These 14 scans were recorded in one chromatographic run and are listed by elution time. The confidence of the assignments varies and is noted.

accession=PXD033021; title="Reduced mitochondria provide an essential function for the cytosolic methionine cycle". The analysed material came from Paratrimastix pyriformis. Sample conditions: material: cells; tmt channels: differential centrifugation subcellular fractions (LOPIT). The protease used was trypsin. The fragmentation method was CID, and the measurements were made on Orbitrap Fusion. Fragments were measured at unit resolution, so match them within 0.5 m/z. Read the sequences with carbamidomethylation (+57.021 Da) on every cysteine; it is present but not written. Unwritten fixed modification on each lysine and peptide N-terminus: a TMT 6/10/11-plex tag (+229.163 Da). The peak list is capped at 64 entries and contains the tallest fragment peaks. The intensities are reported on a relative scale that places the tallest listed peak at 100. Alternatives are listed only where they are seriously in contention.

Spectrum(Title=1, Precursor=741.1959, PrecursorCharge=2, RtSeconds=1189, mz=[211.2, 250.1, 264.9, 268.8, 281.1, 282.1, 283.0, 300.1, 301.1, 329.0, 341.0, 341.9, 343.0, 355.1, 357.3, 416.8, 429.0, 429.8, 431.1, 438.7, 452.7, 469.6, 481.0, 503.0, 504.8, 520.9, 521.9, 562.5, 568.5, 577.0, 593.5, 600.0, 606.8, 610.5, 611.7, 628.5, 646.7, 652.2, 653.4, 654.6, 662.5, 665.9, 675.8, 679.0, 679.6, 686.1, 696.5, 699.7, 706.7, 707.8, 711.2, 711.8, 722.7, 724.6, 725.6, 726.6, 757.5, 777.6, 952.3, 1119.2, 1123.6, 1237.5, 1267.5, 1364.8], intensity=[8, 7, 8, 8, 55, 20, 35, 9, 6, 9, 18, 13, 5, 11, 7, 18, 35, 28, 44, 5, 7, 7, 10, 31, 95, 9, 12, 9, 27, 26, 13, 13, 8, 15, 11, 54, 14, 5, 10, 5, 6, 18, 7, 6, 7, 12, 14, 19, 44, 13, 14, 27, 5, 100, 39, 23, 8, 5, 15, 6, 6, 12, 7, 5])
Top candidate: not identified
Measured neutral mass: 1480.377 Da

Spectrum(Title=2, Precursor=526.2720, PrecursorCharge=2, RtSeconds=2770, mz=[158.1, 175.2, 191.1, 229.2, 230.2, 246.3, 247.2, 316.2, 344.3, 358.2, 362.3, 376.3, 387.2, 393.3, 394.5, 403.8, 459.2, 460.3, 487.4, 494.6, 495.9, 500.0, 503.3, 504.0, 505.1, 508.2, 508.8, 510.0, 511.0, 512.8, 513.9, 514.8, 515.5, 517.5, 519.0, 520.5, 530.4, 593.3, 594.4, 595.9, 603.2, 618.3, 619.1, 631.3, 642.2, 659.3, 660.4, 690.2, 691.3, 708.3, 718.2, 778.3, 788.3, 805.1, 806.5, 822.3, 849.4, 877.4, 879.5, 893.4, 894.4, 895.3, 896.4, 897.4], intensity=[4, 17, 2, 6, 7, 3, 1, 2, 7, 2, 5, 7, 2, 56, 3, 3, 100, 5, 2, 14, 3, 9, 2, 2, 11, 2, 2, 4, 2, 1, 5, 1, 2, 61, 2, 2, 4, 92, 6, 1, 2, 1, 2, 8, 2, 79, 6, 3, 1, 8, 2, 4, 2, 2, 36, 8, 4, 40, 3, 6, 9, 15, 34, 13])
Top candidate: NDAEFAR
Estimated confidence: 85%
Mods: only the fixed ones; Intensity explained: 74%; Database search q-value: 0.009; Measured neutral mass: 1050.529 Da
Assignments: 175.2 y1, 246.3 y2, 393.3 y3, 593.3 y5, 708.3 y6, 344.3 b1, 459.2 b2, 530.4 b3, 659.3 b4, 806.5 b5, 877.4 b6, 158.1 y1-NH3, 229.2 y2-NH3, 376.3 y3-NH3, 690.2 y6-H2O, 788.3 b5-H2O, 316.2 a1, 631.3 a4, 849.4 a6, 517.5 precursor-H2O++, 460.3 b2 isotope, 594.4 y5 isotope, 660.4 b4 isotope

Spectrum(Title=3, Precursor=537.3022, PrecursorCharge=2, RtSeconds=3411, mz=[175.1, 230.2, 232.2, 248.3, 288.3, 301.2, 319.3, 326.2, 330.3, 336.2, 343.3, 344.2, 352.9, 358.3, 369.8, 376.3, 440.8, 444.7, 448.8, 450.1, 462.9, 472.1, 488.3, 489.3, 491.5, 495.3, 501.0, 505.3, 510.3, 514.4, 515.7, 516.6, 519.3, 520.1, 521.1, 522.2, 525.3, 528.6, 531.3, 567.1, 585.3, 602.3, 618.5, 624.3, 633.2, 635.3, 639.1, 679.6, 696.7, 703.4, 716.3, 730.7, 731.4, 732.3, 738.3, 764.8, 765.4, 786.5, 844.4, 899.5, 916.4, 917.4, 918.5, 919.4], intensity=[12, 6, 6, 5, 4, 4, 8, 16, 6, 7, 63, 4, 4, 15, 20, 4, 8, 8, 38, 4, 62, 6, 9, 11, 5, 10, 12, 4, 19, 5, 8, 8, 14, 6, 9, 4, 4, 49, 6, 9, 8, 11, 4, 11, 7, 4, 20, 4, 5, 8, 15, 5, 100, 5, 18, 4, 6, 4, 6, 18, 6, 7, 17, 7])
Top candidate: QMLEPAR
Estimated confidence: 75%
Measured neutral mass: 1072.590 Da
Assignments: 175.1 y1, 343.3 y3, 716.3 y6, 358.3 b1, 489.3 b2, 602.3 b3, 731.4 b4, 899.5 b6, 326.2 y3-NH3, 703.4 a4, 528.6 precursor-H2O++, 732.3 b4 isotope

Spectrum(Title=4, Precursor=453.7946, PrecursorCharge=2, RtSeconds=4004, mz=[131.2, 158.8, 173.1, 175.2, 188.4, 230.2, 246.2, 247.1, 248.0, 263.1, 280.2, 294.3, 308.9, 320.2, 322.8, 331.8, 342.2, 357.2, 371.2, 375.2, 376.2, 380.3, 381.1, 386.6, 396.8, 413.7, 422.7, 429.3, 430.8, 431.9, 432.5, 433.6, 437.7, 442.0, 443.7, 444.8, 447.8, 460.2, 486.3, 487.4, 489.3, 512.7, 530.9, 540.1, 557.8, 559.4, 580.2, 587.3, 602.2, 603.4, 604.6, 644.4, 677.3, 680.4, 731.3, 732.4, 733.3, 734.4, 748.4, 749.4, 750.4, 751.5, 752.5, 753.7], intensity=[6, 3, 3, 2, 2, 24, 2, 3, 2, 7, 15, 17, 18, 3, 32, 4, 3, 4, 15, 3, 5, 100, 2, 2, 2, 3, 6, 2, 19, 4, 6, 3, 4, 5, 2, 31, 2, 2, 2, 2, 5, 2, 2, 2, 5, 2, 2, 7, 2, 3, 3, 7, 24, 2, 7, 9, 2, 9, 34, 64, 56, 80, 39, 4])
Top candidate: unknown
Measured neutral mass: 905.575 Da

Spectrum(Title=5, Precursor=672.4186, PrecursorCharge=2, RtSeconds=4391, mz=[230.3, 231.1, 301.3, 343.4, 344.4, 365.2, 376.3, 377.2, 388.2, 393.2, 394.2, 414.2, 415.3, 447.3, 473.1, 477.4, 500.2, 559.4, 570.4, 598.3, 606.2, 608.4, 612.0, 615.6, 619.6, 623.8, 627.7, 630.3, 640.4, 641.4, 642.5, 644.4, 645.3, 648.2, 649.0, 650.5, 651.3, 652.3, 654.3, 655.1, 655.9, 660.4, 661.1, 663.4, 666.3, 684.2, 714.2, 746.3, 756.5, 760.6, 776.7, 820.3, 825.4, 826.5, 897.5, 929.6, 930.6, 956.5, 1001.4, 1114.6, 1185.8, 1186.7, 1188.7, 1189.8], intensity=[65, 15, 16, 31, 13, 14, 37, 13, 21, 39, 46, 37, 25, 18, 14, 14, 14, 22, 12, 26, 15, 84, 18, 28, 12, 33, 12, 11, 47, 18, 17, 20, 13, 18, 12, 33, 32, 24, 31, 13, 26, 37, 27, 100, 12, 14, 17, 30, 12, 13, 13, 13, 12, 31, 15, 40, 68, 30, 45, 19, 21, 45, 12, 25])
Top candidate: no peptide assigned
Measured neutral mass: 1342.823 Da

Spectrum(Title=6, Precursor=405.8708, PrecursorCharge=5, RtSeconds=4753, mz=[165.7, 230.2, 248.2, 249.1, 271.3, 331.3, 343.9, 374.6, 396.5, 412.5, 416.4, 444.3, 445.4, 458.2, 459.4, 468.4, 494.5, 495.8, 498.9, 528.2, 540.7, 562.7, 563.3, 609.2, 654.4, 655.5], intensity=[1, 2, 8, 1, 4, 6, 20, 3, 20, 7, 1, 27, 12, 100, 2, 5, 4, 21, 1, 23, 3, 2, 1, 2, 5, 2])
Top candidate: no confident match
Measured neutral mass: 2024.318 Da

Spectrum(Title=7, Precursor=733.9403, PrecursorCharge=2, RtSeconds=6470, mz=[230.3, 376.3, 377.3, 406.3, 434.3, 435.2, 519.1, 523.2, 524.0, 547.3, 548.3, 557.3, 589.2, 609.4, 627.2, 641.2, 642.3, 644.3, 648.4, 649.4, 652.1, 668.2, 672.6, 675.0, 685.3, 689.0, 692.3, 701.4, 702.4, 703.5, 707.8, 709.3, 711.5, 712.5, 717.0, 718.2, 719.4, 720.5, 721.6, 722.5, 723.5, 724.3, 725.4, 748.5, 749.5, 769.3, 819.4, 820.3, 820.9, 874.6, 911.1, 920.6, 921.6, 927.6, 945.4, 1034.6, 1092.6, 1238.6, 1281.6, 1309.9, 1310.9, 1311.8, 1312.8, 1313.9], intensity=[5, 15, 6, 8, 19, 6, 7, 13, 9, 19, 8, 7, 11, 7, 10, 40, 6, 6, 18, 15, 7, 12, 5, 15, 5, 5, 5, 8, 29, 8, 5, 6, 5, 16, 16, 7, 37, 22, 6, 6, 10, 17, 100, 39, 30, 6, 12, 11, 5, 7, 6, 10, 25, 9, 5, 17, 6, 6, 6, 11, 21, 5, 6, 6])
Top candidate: unknown
Measured neutral mass: 1465.866 Da

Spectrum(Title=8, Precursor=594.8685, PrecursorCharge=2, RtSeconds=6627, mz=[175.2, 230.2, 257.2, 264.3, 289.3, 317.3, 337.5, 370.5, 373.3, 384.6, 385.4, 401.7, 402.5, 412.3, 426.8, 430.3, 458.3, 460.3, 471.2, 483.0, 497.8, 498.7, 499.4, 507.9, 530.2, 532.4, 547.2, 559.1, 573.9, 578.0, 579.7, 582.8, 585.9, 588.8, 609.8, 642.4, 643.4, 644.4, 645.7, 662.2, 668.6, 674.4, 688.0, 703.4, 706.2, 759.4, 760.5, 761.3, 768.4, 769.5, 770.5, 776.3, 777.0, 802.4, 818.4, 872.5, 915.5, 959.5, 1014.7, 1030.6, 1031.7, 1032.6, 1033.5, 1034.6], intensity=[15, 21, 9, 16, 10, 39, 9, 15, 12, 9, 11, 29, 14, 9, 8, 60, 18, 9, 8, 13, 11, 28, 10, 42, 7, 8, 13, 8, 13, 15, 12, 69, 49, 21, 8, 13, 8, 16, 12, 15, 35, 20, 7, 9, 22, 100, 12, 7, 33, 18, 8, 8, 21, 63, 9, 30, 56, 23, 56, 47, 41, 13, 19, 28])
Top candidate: SLPFQLVR
Estimated confidence: 95%
Mods: only the fixed ones; Intensity explained: 38%; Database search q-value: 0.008; Measured neutral mass: 1187.722 Da
Assignments: 175.2 y1, 662.2 y5, 759.4 y6, 872.5 y7, 317.3 b1, 430.3 b2, 674.4 b4, 802.4 b5, 915.5 b6, 1014.7 b7, 412.3 b2-H2O, 289.3 a1, 585.9 precursor-H2O++, 760.5 y6 isotope

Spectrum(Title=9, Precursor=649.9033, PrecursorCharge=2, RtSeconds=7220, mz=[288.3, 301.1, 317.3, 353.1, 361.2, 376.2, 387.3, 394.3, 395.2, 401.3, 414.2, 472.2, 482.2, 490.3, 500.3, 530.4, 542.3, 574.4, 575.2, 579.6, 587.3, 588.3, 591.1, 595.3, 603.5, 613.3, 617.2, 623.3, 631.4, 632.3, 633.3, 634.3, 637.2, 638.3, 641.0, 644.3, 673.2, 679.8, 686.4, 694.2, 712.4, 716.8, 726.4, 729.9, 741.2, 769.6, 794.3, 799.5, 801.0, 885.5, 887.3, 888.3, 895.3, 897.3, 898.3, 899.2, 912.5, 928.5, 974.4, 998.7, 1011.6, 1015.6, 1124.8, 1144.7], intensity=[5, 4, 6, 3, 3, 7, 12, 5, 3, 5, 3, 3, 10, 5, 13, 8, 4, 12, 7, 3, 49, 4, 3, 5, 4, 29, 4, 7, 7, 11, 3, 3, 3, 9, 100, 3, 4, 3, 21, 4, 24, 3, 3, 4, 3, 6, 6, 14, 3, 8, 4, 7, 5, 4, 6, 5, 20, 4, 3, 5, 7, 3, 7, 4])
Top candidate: ALGAALADVIR
Estimated confidence: 90%
Mods: only the fixed ones; Intensity explained: 45%; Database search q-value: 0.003; Measured neutral mass: 1297.792 Da
Assignments: 288.3 y2, 387.3 y3, 686.4 y6, 885.5 y9, 998.7 y10, 500.3 y10++, 301.1 b1, 414.2 b2, 542.3 b4, 613.3 b5, 726.4 b6, 912.5 b8, 1011.6 b9, 1124.8 b10, 769.6 a7, 641.0 precursor-H2O++

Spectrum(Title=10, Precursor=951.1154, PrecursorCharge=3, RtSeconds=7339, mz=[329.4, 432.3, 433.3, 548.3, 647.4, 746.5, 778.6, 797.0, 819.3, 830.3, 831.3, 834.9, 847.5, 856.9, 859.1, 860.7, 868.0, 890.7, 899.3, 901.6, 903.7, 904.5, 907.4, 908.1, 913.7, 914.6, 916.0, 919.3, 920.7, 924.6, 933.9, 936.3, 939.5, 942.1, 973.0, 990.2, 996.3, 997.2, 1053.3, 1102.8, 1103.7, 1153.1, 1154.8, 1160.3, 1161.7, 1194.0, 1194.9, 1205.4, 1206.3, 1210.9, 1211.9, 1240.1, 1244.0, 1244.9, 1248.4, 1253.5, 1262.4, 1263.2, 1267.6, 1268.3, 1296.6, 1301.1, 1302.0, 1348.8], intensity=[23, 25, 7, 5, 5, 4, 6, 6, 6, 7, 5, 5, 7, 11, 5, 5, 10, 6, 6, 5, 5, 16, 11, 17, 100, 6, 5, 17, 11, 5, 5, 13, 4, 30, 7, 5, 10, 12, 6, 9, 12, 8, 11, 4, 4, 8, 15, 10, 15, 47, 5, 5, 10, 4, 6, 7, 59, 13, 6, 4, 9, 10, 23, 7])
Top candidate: no confident match
Measured neutral mass: 2850.324 Da

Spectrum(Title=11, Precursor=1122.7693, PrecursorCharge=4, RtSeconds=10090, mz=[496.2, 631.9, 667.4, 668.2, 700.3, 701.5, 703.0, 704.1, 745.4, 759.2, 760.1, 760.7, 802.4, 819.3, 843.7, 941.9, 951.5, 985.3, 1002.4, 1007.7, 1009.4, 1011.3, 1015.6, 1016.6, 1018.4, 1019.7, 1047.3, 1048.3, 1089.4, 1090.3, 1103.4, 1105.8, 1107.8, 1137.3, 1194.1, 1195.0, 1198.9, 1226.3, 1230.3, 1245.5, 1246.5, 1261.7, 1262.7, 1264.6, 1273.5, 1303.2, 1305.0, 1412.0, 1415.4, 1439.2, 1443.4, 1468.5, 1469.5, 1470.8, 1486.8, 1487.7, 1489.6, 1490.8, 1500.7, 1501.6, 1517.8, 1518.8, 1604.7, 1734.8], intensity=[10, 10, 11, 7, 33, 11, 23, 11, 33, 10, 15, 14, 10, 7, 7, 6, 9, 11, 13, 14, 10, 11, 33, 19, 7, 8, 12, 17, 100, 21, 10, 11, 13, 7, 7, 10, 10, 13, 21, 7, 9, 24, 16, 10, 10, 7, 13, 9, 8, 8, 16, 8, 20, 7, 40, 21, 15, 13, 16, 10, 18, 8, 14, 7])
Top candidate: unidentified
Measured neutral mass: 4487.048 Da

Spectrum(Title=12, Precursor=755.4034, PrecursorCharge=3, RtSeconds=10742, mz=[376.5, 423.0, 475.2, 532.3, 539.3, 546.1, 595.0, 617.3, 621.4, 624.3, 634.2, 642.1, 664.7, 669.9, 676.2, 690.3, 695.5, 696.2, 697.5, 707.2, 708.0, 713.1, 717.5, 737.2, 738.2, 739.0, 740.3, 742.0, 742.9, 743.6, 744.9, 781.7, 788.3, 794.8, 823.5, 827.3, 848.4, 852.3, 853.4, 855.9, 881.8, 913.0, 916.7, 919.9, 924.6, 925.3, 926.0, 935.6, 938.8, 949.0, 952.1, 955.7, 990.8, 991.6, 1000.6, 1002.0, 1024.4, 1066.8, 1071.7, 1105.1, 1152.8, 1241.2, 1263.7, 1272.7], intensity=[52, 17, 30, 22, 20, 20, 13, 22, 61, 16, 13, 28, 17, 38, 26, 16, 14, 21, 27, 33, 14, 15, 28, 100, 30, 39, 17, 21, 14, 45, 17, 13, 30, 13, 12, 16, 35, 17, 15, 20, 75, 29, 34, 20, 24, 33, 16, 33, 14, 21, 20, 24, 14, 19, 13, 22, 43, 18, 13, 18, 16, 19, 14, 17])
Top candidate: unknown
Measured neutral mass: 2263.188 Da

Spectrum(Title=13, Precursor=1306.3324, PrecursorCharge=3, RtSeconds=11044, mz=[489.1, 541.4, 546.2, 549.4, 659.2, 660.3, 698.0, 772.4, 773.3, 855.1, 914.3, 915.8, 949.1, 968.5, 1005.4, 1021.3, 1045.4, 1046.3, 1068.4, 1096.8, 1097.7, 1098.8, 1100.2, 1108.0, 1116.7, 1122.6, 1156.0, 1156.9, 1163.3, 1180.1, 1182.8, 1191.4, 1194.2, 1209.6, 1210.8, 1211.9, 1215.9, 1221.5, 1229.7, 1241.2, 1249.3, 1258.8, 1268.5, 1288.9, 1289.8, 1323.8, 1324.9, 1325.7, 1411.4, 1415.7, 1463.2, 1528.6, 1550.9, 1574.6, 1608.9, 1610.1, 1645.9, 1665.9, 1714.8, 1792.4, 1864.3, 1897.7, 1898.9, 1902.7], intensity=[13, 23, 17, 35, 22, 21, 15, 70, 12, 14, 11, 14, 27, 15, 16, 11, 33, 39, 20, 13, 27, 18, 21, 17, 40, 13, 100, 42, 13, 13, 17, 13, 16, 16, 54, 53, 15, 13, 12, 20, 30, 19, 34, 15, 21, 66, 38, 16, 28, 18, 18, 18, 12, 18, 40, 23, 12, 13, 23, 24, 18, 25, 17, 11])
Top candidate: VCGLLPVELLPGMPWEGPVDLDALAMNCVSHAAR
Estimated confidence: 99%
Mods: only the fixed ones; Intensity explained: 44%; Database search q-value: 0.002; Measured neutral mass: 3915.975 Da
Assignments: 541.4 y5, 914.3 y8, 1045.4 y9, 1116.7 y10, 1229.7 y11, 1415.7 y13, 1528.6 y14, 949.1 y18++, 1249.3 y23++, 1714.8 y32++, 489.1 b2, 546.2 b3, 772.4 b5, 968.5 b7, 1097.7 b8, 549.4 b8++, 1210.8 b9, 1323.8 b10, 1608.9 b13, 1182.8 a9, 773.3 b5 isotope, 1098.8 b8 isotope, 1324.9 b10 isotope, 1610.1 b13 isotope

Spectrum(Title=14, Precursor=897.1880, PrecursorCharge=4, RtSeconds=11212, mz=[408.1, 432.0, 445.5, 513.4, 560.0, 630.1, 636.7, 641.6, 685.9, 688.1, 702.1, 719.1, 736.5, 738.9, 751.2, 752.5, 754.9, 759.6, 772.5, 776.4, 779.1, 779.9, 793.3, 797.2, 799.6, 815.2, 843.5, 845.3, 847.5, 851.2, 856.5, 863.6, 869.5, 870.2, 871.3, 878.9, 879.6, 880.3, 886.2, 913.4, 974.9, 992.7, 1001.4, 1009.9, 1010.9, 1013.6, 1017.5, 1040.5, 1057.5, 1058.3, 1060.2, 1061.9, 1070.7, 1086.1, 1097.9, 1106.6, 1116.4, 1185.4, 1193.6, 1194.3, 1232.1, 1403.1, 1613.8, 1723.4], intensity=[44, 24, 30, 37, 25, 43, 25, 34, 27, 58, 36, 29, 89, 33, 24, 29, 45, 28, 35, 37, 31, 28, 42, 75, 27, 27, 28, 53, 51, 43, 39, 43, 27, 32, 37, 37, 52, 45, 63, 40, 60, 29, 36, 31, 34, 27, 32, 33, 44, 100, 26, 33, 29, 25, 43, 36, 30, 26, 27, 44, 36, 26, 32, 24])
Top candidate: SLGGEAAAEGEGDVIDDDLAAALAEIEAAEAAEGR
Estimated confidence: 60%
Measured neutral mass: 3584.723 Da
Assignments: 432.0 y4, 736.5 y15++, 886.2 y18++, 1001.4 y20++, 1057.5 y21++, 1058.3 b20++, 1185.4 b23++, 1013.6 b19-H2O++